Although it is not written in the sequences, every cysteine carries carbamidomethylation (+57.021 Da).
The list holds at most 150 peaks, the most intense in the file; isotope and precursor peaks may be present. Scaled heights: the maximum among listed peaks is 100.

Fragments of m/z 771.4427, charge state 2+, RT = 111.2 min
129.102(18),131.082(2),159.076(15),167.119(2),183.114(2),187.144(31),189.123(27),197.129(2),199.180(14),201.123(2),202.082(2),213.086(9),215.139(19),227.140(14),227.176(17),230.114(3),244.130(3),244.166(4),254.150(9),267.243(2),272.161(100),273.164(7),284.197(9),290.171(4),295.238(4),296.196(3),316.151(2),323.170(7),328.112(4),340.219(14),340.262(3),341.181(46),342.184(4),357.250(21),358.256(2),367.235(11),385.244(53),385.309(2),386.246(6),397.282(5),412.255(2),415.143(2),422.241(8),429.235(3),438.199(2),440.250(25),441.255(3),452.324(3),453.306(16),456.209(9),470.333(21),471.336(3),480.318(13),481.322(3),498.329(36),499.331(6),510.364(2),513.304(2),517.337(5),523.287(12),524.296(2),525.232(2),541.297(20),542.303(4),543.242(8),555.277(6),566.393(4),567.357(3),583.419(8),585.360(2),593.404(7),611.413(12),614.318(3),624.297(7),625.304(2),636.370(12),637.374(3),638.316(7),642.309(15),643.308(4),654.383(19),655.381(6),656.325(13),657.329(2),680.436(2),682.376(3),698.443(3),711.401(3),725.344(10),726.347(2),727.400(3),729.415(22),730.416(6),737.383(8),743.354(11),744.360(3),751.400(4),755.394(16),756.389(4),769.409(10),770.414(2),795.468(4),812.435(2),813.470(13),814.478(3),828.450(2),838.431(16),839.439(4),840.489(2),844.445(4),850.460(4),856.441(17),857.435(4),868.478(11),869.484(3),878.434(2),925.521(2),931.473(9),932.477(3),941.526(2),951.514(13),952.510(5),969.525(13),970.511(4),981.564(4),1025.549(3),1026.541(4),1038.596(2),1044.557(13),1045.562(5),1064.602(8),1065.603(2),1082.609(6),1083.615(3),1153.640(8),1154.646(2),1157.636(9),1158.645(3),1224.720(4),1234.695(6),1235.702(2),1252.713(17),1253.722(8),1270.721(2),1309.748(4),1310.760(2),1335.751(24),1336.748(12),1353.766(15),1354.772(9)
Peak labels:
a2 131.082
b2 159.076
internal-LS-H2O 183.114
internal-TI-CO 187.144
y2 189.123
internal-TI-H2O 197.129
internal-LL-CO 199.180
internal-LS 201.123
internal-DP 213.086
internal-TI 215.139
internal-LL 227.176
internal-DK 244.130
a3 244.166
b3-H2O 254.150
b3 272.161
b3 isotope 273.164
internal-GLL 284.197
y3 290.171
internal-LSD 316.151
internal-DPD 328.112
internal-LLL 340.262
internal-PDK 341.181
internal-PDK isotope 342.184
a4 357.250
a4 isotope 358.256
b4-H2O 367.235
b4 385.244
b4 isotope 386.246
internal-GLLL 397.282
internal-SDPD 415.143
internal-LLSD 429.235
internal-PDKV 440.250
internal-PDKV isotope 441.255
internal-DPDK 456.209
a5 470.333
a5 isotope 471.336
b5-H2O 480.318
b5-H2O isotope 481.322
b5 498.329
b5 isotope 499.331
y5 517.337
internal-PDKVT 541.297
internal-PDKVT isotope 542.303
a6 583.419
b6-H2O 593.404
b6 611.413
internal-PDKVTI 654.383
internal-PDKVTI isotope 655.381
b7-H2O 680.436
b7 698.443
y7-H2O 711.401
y7 729.415
y7 isotope 730.416
b8-H2O 795.468
b8 813.470
b8 isotope 814.478
y8 844.445
y9 931.473
y9 isotope 932.477
b10 1025.549
y10-H2O 1026.541
y10 1044.557
y10 isotope 1045.562
b11 1153.640
b11 isotope 1154.646
y11 1157.636
y11 isotope 1158.645
a12 1224.720
b12-H2O 1234.695
b12-H2O isotope 1235.702
b12 1252.713
b12 isotope 1253.722
y12 1270.721
b13-H2O 1335.751
b13-H2O isotope 1336.748
b13 1353.766
b13 isotope 1354.772
Proposed peptides:
#1 TGLLLLSDPDKVTIG, probability 0.99
Chemical formula: C69H120N16O23; Monoisotopic mass: 1540.8712 Da; Precursor mass error: -0.2 ppm; Share of listed intensity explained: 67%; From protein: Inter-alpha-trypsin inhibitor heavy chain H4 (ITIH4, Q14624); Position in protein: 832-846; Taxon: Homo sapiens; Neutral mass: 1540.871 Da; Termini: one end was not made by the enzyme

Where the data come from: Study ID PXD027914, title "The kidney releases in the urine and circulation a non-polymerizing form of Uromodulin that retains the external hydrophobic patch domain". The sample originates from Homo sapiens. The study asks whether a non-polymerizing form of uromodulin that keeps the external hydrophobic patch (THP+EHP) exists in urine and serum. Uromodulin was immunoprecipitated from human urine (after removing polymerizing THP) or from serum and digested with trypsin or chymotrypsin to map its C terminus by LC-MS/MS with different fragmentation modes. Sample conditions: material: urine; method: Orbitrap Exploris 480, FAIMS 3 compensation voltages, 180 min gradient. Cleaved with trypsin. Ions fragmented via HCD.